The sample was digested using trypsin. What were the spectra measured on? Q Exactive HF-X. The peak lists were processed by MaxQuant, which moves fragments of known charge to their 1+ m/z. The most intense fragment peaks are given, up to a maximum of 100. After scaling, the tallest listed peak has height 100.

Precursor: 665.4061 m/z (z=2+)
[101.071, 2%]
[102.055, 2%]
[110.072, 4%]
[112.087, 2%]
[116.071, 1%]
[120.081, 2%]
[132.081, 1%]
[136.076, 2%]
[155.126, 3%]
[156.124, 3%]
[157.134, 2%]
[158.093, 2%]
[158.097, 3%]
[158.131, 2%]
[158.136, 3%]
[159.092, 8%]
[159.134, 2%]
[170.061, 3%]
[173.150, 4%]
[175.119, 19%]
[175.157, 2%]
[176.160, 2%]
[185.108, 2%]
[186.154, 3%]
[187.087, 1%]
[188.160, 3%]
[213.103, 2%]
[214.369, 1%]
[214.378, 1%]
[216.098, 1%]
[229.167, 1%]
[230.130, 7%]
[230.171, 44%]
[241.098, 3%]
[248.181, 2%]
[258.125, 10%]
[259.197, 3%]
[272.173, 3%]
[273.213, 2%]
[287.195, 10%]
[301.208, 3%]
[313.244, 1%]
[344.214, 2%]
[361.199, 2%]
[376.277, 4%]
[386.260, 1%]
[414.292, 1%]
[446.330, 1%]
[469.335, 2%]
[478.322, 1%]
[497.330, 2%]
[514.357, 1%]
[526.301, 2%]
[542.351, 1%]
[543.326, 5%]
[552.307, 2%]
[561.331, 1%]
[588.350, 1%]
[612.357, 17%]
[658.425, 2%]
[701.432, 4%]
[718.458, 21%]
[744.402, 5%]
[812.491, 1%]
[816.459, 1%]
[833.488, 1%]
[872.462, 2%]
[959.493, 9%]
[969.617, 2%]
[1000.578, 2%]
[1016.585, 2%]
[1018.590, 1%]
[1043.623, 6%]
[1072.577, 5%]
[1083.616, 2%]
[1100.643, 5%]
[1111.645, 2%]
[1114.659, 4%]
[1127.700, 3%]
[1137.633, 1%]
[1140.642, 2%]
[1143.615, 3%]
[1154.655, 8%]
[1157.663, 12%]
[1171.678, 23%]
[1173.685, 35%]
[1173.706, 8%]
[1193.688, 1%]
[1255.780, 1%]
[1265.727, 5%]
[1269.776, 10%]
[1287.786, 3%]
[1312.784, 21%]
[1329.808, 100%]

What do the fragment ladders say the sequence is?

Neutral precursor mass: 1328.798 Da, from m/z 665.4061 at charge 2+.

Start at 19.018 (water plus a proton) and follow the y series from the C-terminus:
y1 175.119: +156.101 = R
y2 361.199: +186.080 = W
y3 718.458: +357.259 = K(+229.16)
y4 833.488: +115.030 = D
y6 1043.623: +210.135 = perhaps L/I + P (order unknown)
Final y -> MH+: 286.18 = G with the terminal +229.16

Reading from the N-terminal end, the b series starts at a proton (1.007):
b1 287.195: +286.188 = G with the terminal +229.16
b3 497.330: +210.135 = perhaps L/I + P (order unknown)
b4 612.357: +115.027 = D
b5 969.617: +357.260 = K(+229.16)
From the last b ion to the whole peptide (MH+, less water): 342.18 = perhaps R + W (order unknown)

Reading, N- to C-terminus: [TMT6plex]-G{210.135}DK[TMT6plex]WR (unresolved stretches are given as masses).

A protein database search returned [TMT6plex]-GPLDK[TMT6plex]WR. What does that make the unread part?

PL weighs 210.137, for the gap of 210.135.
The whole peptide comes to 1328.797 Da, against 1328.798 measured.

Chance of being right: 0.98
Annotated peaks: 112.087 imm R-NH3, 158.093 y1-NH3, 159.092 imm W, 175.119 y1, 230.171 whole tag, 259.197 a1, 287.195 b1, 361.199 y2, 469.335 a3, 497.330 b3, 612.357 b4, 701.432 y3-NH3, 718.458 y3, 816.459 y4-NH3, 833.488 y4, 969.617 b5, 1043.623 y6, 1329.808 p